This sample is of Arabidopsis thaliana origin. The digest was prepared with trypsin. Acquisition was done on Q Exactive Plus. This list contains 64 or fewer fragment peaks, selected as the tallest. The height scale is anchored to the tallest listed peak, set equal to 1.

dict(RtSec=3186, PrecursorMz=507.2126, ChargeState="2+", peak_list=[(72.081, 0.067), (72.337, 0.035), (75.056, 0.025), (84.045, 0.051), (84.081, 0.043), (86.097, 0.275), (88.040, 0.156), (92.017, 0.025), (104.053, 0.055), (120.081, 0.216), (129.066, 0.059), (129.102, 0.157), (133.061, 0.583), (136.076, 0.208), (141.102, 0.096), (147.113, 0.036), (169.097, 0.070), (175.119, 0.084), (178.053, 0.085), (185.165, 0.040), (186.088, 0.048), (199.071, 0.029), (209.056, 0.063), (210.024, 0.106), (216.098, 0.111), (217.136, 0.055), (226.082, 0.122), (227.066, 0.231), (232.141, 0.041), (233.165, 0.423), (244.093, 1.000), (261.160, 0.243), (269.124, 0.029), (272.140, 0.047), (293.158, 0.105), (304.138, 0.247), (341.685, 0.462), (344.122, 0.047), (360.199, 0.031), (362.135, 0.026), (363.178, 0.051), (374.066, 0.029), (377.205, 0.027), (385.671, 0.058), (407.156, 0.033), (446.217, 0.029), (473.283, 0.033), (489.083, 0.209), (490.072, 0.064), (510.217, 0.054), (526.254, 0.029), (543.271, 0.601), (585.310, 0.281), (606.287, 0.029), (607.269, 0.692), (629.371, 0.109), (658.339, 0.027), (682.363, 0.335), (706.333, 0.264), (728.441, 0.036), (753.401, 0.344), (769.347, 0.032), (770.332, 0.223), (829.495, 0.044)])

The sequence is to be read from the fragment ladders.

Since the precursor at m/z 507.2126 has charge 2+, its neutral mass is 1012.411 Da.

We read the y series from the C-terminus, starting from water plus a proton (19.018):
y1 175.119: +156.101 = R
y2 232.141: +57.022 = G
y3 363.178: +131.037 = M
y4 510.217: +147.039 = M(+15.99)
y5 607.269: +97.052 = P
y6 770.332: +163.063 = Y
Last y ion to whole peptide (MH+): 243.09 = a gap that could be D + Q, or E + N, or G + W

Starting from a proton (1.007), the b series reads from the N-terminus:
b2 244.093: +243.086 = a gap that could be D + Q, or E + N, or G + W
b3 407.156: +163.063 = Y

These steps get as far as [gap 243.086]YPM(+15.99)MGR, leaving the gaps open.

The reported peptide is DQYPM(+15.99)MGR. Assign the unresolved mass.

- DQ: calculated 243.086, observed 243.086
Peptide mass: 1012.411 Da (calculated).

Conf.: 90%
Other possibilities: DQYPMM(+15.99)GR - 10%
Peaks accounted for (first sequence): 175.119 (y1) | 232.141 (y2) | 363.178 (y3) | 510.217 (y4) | 607.269 (y5) | 304.138 (y5^2) | 770.332 (y6) | 385.671 (y6^2) | 244.093 (b2) | 407.156 (b3) | 446.217 (y4-CH4SO) | 543.271 (y5-CH4SO) | 272.140 (y5-CH4SO^2) | 706.333 (y6-CH4SO) | 226.082 (b2-H2O) | 227.066 (b2-NH3) | 88.040 (a1) | 216.098 (a2) | 84.045 (imm Q-NH3) | 104.053 (imm M) | 136.076 (imm Y)